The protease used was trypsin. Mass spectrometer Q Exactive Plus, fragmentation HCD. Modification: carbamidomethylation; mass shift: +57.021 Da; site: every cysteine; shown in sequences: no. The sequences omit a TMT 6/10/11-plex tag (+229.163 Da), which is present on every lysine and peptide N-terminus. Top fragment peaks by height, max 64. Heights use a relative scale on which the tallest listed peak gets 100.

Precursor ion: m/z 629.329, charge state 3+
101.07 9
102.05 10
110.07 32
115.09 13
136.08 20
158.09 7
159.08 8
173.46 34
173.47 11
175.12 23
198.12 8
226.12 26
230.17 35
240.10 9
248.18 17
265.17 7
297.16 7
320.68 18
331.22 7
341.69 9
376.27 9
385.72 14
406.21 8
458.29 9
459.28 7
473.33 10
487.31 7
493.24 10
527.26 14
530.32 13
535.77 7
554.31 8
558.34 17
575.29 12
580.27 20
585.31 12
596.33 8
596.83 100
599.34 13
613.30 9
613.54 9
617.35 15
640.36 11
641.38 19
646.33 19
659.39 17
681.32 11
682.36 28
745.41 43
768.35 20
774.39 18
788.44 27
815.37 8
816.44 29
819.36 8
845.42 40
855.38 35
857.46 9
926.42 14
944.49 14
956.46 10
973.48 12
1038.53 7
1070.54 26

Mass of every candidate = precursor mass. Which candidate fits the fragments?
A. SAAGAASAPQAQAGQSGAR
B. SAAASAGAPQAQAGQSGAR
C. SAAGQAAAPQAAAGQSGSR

B fits best.

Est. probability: 0.99
Identified fragments: 101.07 imm(Q), 158.09 y1-17, 175.12 y1, 226.12 internal GAP, 230.17 tag ion, 297.16 internal APQ, 459.28 b3, 527.26 y11-17(2+), 530.32 b4, 535.77 y11(2+), 575.29 y6, 599.34 b5-18, 617.35 b5, 646.33 y7, 745.41 b7, 774.39 y8, 816.44 b8, 845.42 y9, 956.46 y10-17, 973.48 y10, 1070.54 y11